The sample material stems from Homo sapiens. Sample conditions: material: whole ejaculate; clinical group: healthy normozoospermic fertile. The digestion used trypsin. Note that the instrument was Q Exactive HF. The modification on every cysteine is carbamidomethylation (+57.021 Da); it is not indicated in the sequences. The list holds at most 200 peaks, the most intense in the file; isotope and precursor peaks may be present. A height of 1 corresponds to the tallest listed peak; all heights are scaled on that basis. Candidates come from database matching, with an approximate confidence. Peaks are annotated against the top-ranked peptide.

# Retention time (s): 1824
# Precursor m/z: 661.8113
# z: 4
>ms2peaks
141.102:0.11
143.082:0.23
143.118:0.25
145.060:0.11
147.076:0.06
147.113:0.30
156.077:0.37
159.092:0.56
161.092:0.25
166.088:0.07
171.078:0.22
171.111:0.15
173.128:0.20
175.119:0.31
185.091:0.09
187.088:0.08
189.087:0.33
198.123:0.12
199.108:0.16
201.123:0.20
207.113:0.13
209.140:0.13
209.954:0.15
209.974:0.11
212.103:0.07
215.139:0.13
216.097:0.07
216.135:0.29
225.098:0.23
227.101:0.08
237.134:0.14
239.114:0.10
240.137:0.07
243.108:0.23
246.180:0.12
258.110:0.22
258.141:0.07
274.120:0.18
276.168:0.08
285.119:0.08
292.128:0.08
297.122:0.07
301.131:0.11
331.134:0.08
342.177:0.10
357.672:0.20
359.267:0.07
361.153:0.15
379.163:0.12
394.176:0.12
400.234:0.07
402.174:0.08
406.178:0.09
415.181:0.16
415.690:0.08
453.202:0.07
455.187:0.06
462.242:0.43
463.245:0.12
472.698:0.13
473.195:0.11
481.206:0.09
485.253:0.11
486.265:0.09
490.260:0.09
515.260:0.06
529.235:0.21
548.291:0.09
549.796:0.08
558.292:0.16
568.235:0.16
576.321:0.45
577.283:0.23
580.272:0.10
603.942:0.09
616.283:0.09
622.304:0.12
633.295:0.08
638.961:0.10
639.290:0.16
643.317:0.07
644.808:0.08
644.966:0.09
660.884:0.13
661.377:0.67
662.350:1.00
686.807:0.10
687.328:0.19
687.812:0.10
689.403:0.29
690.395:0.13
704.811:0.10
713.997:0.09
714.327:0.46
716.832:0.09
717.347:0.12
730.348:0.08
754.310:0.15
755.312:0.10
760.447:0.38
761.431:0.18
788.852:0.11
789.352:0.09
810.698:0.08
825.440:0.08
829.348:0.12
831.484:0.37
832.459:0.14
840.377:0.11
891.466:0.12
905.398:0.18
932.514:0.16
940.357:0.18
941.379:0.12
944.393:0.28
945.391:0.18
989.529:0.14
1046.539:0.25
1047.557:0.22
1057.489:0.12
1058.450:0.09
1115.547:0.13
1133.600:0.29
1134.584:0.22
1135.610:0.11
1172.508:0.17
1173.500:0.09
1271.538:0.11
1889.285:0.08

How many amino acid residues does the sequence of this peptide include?
Residues: 22.

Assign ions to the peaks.
- 175.119: y1
- 276.168: y2
- 462.242: y3
- 577.283: y4
- 714.327: y5
- 357.672: y5++
- 829.348: y6
- 415.181: y6++
- 944.393: y7
- 472.698: y7++
- 1057.489: y8
- 529.235: y8++
- 1172.508: y9
- 704.811: y11++
- 905.398: y14++
- 603.942: y14+++
- 216.135: b2
- 687.328: b12++
- 406.178: y6-H2O++
- 198.123: b2-H2O
- 199.108: b2-NH3
- 342.177: b4-H2O
- 274.120: internal GSF-H2O
- 292.128: internal GSF
- 379.163: internal GSFS
- 402.174: internal HTY
- 481.206: internal IN[Deamidated]DH
- 159.092: immonium W
- 463.245: y3 isotope
- 945.391: y7 isotope

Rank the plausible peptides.
SKGSFSIQHTYHVDIN[Deamidated]DHDWTR (0.99)

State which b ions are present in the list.
b2 and b12.